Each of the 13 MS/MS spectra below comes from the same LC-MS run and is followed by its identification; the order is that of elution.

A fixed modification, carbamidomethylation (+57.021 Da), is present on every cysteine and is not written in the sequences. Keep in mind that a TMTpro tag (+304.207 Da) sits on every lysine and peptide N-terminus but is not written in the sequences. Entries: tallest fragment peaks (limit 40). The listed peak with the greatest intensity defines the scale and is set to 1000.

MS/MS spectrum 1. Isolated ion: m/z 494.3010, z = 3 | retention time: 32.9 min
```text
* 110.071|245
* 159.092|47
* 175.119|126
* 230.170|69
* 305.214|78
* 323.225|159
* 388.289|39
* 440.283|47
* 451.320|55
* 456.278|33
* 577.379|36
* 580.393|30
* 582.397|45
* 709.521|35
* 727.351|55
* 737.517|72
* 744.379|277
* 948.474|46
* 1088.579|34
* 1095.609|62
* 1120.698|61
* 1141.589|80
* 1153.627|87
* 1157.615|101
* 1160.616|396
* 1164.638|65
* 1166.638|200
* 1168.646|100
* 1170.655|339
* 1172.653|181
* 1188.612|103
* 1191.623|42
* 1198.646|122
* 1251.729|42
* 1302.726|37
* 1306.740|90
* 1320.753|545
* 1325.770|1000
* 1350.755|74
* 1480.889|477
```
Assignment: KPTGQWR
Confidence: fairly high, 90%
Fragment ions: 159.092: immonium W | 175.119: y1 | 305.214: cleaved tag | 709.521: a1 | 727.351: y6-NH3 | 737.517: b1 | 744.379: y6 | 1120.698: b5 | 1480.889: prec

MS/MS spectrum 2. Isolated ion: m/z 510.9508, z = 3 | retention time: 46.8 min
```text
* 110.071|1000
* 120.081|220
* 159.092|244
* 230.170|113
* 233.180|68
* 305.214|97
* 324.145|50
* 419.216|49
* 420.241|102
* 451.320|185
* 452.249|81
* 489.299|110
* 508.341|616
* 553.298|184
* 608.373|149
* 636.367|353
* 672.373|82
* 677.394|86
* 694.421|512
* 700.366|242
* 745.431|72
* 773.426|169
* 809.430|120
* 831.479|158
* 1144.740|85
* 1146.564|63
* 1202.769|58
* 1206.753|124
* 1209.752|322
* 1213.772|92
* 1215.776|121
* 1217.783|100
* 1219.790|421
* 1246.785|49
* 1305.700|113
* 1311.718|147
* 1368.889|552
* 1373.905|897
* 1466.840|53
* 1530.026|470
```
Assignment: M(+15.99)TFHWGK
Confidence: high, 99%
Fragment ions: 110.071: immonium H | 120.081: immonium F | 159.092: immonium W | 305.214: cleaved tag | 324.145: int. HW | 419.216: b4²⁺ | 451.320: y1 | 452.249: b1 | 489.299: b2-CH4SO | 508.341: y2 | 553.298: b2 | 636.367: b3-CH4SO | 672.373: a3 | 677.394: y3-NH3 | 694.421: y3 | 700.366: b3 | 773.426: b4-CH4SO | 831.479: y4

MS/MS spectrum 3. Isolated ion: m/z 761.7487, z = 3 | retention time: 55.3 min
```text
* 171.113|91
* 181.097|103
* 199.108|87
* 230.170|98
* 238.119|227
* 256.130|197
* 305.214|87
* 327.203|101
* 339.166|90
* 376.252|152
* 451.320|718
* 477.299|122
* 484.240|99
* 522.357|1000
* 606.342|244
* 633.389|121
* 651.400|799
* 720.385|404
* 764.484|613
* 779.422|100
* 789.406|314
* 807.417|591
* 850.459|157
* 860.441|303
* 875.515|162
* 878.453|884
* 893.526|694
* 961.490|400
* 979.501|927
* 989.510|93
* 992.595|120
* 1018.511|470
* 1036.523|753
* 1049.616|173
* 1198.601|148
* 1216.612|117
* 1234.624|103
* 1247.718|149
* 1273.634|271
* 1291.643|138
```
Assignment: ATENSATGPTGVELEAK
Confidence: high, 99%
Fragment ions: 171.113: int. PT-CO | 181.097: int. PT-H2O | 199.108: int. PT | 238.119: int. TGP-H2O | 256.130: int. TGP | 305.214: cleaved tag | 376.252: b1 | 451.320: y1 | 477.299: b2 | 484.240: int. PTGVE | 522.357: y2 | 606.342: b3 | 633.389: y3-H2O | 651.400: y3 | 720.385: b4 | 764.484: y4 | 779.422: a5 | 789.406: b5-H2O | 807.417: b5 | 850.459: a6 | 860.441: b6-H2O | 875.515: y5-H2O | 878.453: b6 | 893.526: y5 | 961.490: b7-H2O | 979.501: b7 | 992.595: y6 | 1018.511: b8-H2O | 1036.523: b8 | 1049.616: y7 | 1216.612: b10-H2O | 1234.624: b10 | 1247.718: y9 | 1273.634: b11-H2O | 1291.643: b11

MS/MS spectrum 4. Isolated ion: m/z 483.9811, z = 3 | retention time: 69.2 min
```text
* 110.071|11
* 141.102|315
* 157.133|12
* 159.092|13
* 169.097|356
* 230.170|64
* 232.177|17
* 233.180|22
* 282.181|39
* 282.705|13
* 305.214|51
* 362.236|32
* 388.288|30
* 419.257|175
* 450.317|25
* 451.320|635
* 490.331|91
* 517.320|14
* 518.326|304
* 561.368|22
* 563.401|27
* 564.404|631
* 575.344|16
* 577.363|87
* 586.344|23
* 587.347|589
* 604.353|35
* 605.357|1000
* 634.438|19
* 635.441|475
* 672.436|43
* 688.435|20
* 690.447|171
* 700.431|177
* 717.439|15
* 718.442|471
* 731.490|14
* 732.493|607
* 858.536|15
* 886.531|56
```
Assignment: GGVSLPALK
Confidence: high, 99%
Fragment ions: 141.102: int. PA-CO | 169.097: int. PA | 282.181: int. LPA | 282.705: y2²⁺ | 305.214: cleaved tag | 362.236: b1 | 419.257: b2 | 451.320: y1 | 490.331: a3 | 518.326: b3 | 564.404: y2 | 577.363: a4 | 587.347: b4-H2O | 605.357: b4 | 635.441: y3 | 690.447: a5 | 700.431: b5-H2O | 718.442: b5 | 732.493: y4 | 858.536: a7 | 886.531: b7

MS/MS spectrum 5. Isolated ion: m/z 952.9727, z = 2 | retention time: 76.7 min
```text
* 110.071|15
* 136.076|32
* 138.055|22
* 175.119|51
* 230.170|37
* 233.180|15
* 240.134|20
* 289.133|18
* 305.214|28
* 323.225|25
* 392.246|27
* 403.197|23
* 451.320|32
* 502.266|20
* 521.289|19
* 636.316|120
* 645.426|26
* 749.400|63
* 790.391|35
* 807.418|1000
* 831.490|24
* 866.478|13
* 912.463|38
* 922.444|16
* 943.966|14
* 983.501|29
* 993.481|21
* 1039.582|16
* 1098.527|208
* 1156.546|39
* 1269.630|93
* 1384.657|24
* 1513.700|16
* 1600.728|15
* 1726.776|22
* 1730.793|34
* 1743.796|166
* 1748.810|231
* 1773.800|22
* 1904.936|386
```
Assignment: SEDIYADPAAYVMR
Confidence: high, 99%
Fragment ions: 136.076: immonium Y | 175.119: y1 | 240.134: int. PAA | 289.133: y2-NH3 | 305.214: cleaved tag | 392.246: b1 | 403.197: int. PAAY | 502.266: int. PAAYV | 521.289: b2 | 636.316: b3 | 749.400: b4 | 790.391: y7-NH3 | 807.418: y7 | 912.463: b5 | 922.444: y8 | 943.966: prec-H2O²⁺ | 983.501: b6 | 993.481: y9 | 1098.527: b7 | 1156.546: y10 | 1269.630: y11 | 1384.657: y12 | 1513.700: y13 | 1904.936: prec

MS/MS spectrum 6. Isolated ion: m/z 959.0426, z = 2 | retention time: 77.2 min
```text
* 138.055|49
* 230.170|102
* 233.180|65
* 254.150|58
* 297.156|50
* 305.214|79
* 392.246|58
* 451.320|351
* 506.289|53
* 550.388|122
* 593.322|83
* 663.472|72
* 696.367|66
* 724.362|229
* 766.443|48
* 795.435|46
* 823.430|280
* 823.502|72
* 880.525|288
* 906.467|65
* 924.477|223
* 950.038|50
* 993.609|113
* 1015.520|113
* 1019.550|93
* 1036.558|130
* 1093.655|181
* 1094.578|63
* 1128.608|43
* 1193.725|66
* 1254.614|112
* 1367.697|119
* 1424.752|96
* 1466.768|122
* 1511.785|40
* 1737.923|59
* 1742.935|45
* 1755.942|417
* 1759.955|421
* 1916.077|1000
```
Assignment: SNSMVTLGCLVK
Confidence: high, 99%
Fragment ions: 305.214: cleaved tag | 392.246: b1 | 451.320: y1 | 506.289: b2 | 550.388: y2 | 593.322: b3 | 663.472: y3 | 696.367: a4 | 724.362: b4 | 795.435: a5 | 823.430: b5 | 823.502: y4 | 880.525: y5 | 906.467: b6-H2O | 924.477: b6 | 950.038: prec-H2O²⁺ | 993.609: y6 | 1019.550: b7-H2O | 1094.578: b8 | 1193.725: y8 | 1254.614: b9 | 1367.697: b10 | 1466.768: b11

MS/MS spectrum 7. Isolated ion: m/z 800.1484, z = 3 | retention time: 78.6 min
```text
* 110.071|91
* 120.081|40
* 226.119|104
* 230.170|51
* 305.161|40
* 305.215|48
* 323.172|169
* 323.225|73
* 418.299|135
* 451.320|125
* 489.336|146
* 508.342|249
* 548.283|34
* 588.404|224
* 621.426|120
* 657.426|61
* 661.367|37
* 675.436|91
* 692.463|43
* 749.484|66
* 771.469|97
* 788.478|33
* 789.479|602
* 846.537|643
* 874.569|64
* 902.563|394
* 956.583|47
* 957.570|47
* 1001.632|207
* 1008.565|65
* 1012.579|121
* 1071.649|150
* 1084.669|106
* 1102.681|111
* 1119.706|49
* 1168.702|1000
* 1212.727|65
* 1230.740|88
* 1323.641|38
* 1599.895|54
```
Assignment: IAVSNIVTQPPQPGAIGK
Confidence: high, 99%
Fragment ions: 226.119: int. QP | 305.215: cleaved tag | 323.172: int. QPP | 418.299: b1 | 451.320: y1 | 489.336: b2 | 508.342: y2 | 548.283: int. PPQPGA | 588.404: b3 | 621.426: y3 | 657.426: b4-H2O | 675.436: b4 | 692.463: y4 | 749.484: y5 | 771.469: b5-H2O | 789.479: b5 | 846.537: y6 | 874.569: a6 | 902.563: b6 | 957.570: y7-NH3 | 1001.632: b7 | 1071.649: y8 | 1084.669: b8-H2O | 1102.681: b8 | 1168.702: y9 | 1212.727: b9-H2O | 1230.740: b9

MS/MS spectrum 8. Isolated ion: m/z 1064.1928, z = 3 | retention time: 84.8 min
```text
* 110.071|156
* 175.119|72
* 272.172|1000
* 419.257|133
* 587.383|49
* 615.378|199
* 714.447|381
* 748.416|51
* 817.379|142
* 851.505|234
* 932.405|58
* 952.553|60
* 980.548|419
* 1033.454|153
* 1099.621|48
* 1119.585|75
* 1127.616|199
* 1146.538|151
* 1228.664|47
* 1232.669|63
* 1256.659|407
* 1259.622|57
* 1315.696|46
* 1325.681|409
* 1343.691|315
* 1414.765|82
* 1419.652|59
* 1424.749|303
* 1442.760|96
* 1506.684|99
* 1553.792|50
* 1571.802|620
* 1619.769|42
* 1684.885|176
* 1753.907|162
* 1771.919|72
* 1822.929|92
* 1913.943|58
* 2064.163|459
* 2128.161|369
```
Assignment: NPVVHEFESVELSCIITDSQTNDPR
Confidence: high, 99%
Fragment ions: 110.071: immonium H | 175.119: y1 | 272.172: y2 | 419.257: b1 | 587.383: a3 | 615.378: b3 | 714.447: b4 | 817.379: y7 | 851.505: b5 | 932.405: y8 | 952.553: a6 | 980.548: b6 | 1033.454: y9 | 1099.621: a7 | 1127.616: b7 | 1146.538: y10 | 1228.664: a8 | 1256.659: b8 | 1259.622: y11 | 1315.696: a9 | 1325.681: b9-H2O | 1343.691: b9 | 1414.765: a10 | 1419.652: y12 | 1424.749: b10-H2O | 1442.760: b10 | 1506.684: y13 | 1553.792: b11-H2O | 1571.802: b11 | 1619.769: y14 | 1684.885: b12 | 1753.907: b13-H2O | 1771.919: b13 | 1913.943: b14-H2O

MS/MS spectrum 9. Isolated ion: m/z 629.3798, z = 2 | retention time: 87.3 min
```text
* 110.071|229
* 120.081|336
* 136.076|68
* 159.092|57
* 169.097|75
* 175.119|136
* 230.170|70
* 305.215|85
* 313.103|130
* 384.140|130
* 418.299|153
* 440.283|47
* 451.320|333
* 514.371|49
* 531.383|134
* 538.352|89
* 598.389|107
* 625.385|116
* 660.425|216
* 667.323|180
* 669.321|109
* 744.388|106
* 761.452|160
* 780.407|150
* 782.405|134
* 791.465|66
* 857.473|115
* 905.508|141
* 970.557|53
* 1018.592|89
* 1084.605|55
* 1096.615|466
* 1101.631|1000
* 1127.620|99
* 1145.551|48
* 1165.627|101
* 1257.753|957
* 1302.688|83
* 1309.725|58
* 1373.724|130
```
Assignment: FYELILR
Confidence: fairly high, 90%
Fragment ions: 120.081: immonium F | 136.076: immonium Y | 175.119: y1 | 305.215: cleaved tag | 514.371: y4 | 744.388: b3 | 857.473: b4 | 970.557: b5 | 1257.753: prec

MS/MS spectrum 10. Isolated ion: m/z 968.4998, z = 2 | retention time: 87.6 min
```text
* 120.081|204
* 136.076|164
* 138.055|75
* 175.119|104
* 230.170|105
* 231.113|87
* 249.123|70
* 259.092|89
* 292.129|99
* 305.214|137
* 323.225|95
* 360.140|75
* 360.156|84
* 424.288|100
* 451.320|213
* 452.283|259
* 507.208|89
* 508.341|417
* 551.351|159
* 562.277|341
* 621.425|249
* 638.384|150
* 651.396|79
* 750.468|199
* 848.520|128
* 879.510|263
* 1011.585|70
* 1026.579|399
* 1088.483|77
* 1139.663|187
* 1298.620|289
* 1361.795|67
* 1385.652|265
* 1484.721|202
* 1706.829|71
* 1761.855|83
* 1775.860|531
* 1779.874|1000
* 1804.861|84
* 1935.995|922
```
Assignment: FVSPIYFTDCNLR
Confidence: high, 99%
Fragment ions: 120.081: immonium F | 136.076: immonium Y | 175.119: y1 | 305.214: cleaved tag | 424.288: a1 | 452.283: b1 | 551.351: b2 | 562.277: y4 | 638.384: b3 | 848.520: b5 | 1011.585: b6 | 1088.483: y8 | 1298.620: y10 | 1385.652: y11 | 1484.721: y12 | 1935.995: prec

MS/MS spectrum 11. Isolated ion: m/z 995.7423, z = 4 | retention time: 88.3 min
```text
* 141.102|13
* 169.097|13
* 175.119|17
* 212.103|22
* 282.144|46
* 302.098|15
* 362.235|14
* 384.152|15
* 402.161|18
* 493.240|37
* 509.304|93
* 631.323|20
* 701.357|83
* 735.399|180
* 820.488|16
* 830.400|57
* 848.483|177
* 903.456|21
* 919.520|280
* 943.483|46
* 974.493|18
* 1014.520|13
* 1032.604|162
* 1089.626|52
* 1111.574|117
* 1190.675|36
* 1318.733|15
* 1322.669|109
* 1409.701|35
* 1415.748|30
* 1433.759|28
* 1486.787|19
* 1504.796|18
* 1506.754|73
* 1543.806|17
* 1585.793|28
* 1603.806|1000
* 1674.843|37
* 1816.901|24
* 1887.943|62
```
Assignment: GFPELALGTQDAGSEGAADDVAPPSPNPALEAPTQER
Confidence: high, 99%
Fragment ions: 141.102: int. AP-CO | 169.097: int. AP | 175.119: y1 | 212.103: int. PN | 282.144: int. PPS | 302.098: int. ADD | 362.235: b1 | 402.161: int. GTQD | 493.240: int. PPSPN | 509.304: b2 | 701.357: y6 | 735.399: b4 | 820.488: a5 | 830.400: y7 | 848.483: b5 | 919.520: b6 | 943.483: y8 | 1014.520: y9 | 1032.604: b7 | 1089.626: b8 | 1111.574: y10 | 1190.675: b9 | 1318.733: b10 | 1322.669: y12 | 1409.701: y13 | 1415.748: b11-H2O | 1433.759: b11 | 1486.787: b12-H2O | 1504.796: b12 | 1506.754: y14 | 1543.806: b13-H2O | 1585.793: y15-H2O | 1603.806: y15 | 1674.843: y16 | 1816.901: b16-H2O | 1887.943: b17-H2O

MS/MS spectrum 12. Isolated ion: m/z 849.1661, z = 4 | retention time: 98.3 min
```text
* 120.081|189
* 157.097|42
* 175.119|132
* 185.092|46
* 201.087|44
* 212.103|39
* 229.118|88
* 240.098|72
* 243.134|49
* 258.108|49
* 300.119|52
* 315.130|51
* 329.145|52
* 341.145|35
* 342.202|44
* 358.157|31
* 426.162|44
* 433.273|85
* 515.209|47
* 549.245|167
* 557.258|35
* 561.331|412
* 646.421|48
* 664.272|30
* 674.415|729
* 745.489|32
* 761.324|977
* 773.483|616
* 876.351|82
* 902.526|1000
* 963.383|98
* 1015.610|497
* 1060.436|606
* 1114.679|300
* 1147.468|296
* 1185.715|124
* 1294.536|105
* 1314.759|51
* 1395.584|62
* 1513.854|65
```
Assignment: QQLVELVAEQADLEQTFSPSDPDCVDR
Confidence: high, 99%
Fragment ions: 120.081: immonium F | 157.097: int. SP-CO | 175.119: y1 | 185.092: int. SP | 201.087: int. AE | 229.118: int. VE | 240.098: int. EQ-H2O | 243.134: int. EL | 258.108: int. EQ | 300.119: int. PSD | 315.130: int. QAD | 329.145: int. AEQ | 342.202: int. LVE | 433.273: b1 | 549.245: y4 | 561.331: b2 | 646.421: a3 | 664.272: y5 | 674.415: b3 | 745.489: a4 | 761.324: y6 | 773.483: b4 | 876.351: y7 | 902.526: b5 | 963.383: y8 | 1015.610: b6 | 1060.436: y9 | 1114.679: b7 | 1147.468: y10 | 1185.715: b8 | 1294.536: y11 | 1314.759: b9 | 1395.584: y12 | 1513.854: b11

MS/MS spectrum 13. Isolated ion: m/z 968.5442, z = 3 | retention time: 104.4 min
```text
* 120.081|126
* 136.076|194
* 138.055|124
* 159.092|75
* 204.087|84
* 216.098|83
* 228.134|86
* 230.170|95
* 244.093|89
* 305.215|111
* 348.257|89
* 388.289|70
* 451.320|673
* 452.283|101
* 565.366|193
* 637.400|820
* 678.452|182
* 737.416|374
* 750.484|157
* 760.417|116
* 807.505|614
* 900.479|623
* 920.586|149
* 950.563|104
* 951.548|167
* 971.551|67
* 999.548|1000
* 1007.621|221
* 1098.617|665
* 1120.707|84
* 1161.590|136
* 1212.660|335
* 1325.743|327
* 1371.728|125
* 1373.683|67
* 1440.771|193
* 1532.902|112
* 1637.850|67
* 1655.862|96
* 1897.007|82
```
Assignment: FLGDYVVNLDQSQLSLGIWK
Confidence: high, 99%
Fragment ions: 120.081: immonium F | 136.076: immonium Y | 159.092: immonium W | 216.098: int. QS | 228.134: int. NL | 244.093: int. DQ | 305.215: cleaved tag | 451.320: y1 | 452.283: b1 | 565.366: b2 | 637.400: y2 | 737.416: b4 | 750.484: y3 | 807.505: y4 | 900.479: b5 | 920.586: y5 | 971.551: a6 | 999.548: b6 | 1007.621: y6 | 1098.617: b7 | 1120.707: y7 | 1212.660: b8 | 1325.743: b9 | 1440.771: b10 | 1637.850: b12-H2O | 1655.862: b12 | 1897.007: b14

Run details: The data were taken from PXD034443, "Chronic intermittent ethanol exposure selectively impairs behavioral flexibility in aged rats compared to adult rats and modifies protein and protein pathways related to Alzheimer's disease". The biological source of the sample is Rattus norvegicus. Experimental condition: material: hippocampus; time: young adult (8 weeks old at start); tmt mix: ethanol gavage and water gavage rats; fraction: 16. The sample was digested using trypsin. Acquisition instrument: Q Exactive HF.